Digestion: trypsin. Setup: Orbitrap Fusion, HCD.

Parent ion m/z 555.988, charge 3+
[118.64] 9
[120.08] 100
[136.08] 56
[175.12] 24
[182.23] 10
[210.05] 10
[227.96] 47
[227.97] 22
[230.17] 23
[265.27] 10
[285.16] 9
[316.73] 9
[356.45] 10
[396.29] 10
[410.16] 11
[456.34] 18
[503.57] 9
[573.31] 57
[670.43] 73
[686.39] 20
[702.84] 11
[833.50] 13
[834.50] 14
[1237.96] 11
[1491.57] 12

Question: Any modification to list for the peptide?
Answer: Yes, report a TMT 6/10/11-plex tag on the N-terminus.

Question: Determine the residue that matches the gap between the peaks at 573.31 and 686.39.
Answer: The residue matching the gap of 113.08 is leucine or isoleucine (L/I), residue mass 113.08.

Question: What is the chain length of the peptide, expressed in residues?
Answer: 12 residues long.

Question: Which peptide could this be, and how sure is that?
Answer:
#1 (tmt)-ILVDYFIGNLNR: 0.99

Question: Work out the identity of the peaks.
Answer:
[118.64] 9 none
[120.08] 100 imm(F)
[136.08] 56 imm(Y)
[175.12] 24 y1
[182.23] 10 none
[210.05] 10 none
[227.96] 47 none
[227.97] 22 none
[230.17] 23 whole tag
[265.27] 10 none
[285.16] 9 internal IGN
[316.73] 9 none
[356.45] 10 none
[396.29] 10 none
[410.16] 11 none
[456.34] 18 b2
[503.57] 9 none
[573.31] 57 y5
[670.43] 73 b4
[686.39] 20 y6
[702.84] 11 none
[833.50] 13 b5
[834.50] 14 b5 isotope
[1237.96] 11 none
[1491.57] 12 none

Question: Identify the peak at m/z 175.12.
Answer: m/z 175.12 corresponds to y1, i.e. the last residue (R), charge 1+.

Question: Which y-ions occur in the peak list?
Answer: y1, y5 and y6.